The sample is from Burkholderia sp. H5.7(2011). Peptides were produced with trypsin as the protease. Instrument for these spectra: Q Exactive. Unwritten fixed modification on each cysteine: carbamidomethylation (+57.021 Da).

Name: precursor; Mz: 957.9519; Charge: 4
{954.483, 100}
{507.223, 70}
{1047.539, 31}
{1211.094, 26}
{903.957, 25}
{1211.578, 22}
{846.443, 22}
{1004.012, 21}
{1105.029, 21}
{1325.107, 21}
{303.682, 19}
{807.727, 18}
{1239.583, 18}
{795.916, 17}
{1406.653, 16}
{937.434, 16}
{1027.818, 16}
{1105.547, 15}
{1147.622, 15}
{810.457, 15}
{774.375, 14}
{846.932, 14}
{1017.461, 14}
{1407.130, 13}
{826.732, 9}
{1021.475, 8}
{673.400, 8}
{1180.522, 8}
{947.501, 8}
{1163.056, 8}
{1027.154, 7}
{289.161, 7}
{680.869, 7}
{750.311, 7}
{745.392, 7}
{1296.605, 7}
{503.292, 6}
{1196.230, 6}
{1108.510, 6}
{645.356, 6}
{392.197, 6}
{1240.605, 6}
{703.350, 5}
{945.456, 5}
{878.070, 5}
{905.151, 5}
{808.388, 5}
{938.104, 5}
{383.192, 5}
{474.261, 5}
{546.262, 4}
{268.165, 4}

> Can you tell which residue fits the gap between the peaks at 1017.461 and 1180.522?
The gap equals 163.061 and corresponds to tyrosine (Y), which has a residue mass of 163.063.

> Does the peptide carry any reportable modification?
Nope.

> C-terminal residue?
Arginine, R.

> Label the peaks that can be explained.
y3 +GGR	289.16
y5 +TI	503.29
y7 +AV	673.40
y8 +H	810.46
y9 +H	947.50
y9++	474.26
y11 +VT	1147.62
y13++ +AA	645.36
y14++ +A	680.87
y15++ +E	745.39
y16++ +T	795.92
y17++ +T	846.44
y18++ +D	903.96
y19++ +T	954.48
y20++ +V	1004.01
y21++ +S	1047.54
y22++ +D	1105.03
y24++ +PD	1211.09
y24+++	807.73
y25++ +G	1239.58
y25+++	826.73
y26++ +N	1296.61
y27++ +G	1325.11
y28++ +Y	1406.65
y28+++	938.10
y31+++ +PVA	1027.15
b6	750.31
b9 +PVA	1017.46
b10 +Y	1180.52
internal-PVA	268.17
internal-DPVA	383.19
internal-PFF	392.20
internal-PFFD	507.22

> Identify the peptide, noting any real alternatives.
DQPFFDPVAYGNGPDDSVTDTTEAAAVTHHAVTIGGR
Probability: 0.99

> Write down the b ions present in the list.
b6, b9 and b10.

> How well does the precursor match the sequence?
Calculated m/z: 957.9489; error: +3.2 ppm.

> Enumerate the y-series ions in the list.
y3, y5, y7, y8, y9, y11, y13, y14, y15, y16, y17, y18, y19, y20, y21, y22, y24, y25, y26, y27, y28 and y31.

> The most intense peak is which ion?
m/z 954.483 is y19++: the last 19 residues (TDTTEAAAVTHHAVTIGGR), charge 2+.